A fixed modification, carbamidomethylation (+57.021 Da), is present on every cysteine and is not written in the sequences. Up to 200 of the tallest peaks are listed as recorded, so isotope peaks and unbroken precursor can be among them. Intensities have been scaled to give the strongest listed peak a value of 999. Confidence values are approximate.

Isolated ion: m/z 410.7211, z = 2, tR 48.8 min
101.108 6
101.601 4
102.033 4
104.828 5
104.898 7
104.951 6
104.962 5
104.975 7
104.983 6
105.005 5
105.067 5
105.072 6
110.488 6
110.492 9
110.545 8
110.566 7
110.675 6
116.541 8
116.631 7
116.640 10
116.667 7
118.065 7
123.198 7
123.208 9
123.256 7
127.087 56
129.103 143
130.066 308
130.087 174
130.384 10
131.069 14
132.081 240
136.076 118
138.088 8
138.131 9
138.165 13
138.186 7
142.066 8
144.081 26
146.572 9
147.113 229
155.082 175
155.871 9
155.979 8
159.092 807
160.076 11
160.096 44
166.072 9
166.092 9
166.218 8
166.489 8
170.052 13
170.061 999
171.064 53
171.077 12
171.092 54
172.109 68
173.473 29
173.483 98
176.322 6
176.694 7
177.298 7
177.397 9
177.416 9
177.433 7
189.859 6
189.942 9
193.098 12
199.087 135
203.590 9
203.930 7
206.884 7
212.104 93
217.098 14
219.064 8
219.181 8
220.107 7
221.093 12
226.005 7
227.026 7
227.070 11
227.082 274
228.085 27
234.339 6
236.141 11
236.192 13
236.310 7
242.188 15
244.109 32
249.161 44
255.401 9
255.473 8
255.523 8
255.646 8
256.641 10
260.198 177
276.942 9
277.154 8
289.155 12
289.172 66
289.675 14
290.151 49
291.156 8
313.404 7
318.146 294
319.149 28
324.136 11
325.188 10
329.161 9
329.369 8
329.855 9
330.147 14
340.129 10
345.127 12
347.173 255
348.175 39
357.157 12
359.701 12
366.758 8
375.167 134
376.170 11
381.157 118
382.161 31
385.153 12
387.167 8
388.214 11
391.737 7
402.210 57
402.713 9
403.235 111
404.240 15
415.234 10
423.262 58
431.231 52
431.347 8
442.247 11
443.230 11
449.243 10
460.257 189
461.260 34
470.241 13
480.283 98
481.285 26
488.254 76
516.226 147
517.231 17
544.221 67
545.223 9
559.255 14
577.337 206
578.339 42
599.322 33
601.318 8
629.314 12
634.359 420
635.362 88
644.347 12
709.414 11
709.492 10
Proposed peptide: WGPGYIK (prob. 99%)
Elemental formula: C41H57N9O9
Monoisotopic mass: 819.4279 Da
Share of listed intensity explained: 42%
Bonds covered: 6 of 6
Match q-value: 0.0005
Organism: Nitratidesulfovibrio vulgaris
Precursor neutral mass: 819.428 Da
Explained peaks: 101.108 (Imm-K) | 129.103 (y1-H2O) | 130.087 (y1-NH3) | 136.076 (Imm-Y) | 147.113 (y1) | 159.092 (Imm-W) | 160.096 (Imm-W isotope) | 212.104 (internal GPG) | 242.188 (y2-H2O) | 244.109 (b2) | 260.198 (y2) | 289.172 (y5 2+) | 289.675 (y5 2+ isotope) | 318.146 (internal PGY) | 319.149 (internal PGY isotope) | 375.167 (internal GPGY) | 376.170 (internal GPGY isotope) | 402.210 (precursor-NH3 2+) | 402.713 (precursor-NH3 2+ isotope) | 423.262 (y3) | 431.231 (internal PGYI) | 480.283 (y4) | 481.285 (y4 isotope) | 577.337 (y5) | 578.339 (y5 isotope) | 634.359 (y6) | 635.362 (y6 isotope)

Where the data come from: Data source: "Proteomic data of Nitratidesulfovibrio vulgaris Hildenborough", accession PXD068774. The specimen is from Nitratidesulfovibrio vulgaris str. Hildenborough. Cell pellets freeze-thaw lysed, deoxycholate, DTT/IAA, in-solution trypsin digestion, BSA spike, C18 ziptip desalting; nanoLC C18 120-min gradient, Orbitrap Fusion positive mode, CID MS2 in ion trap, label-free. Sample details: strain: Hildenborough DSM 644; material: whole cell pellet; treatment: no sulfamethoxazole; dose: 0 µM; medium: hydrogen, acetate, sulfate; time: day 31, late stationary phase; extract: tryptic digest of crude extract. The digestion used trypsin. For these measurements the instrument was Orbitrap Fusion and fragmentation was done by HCD.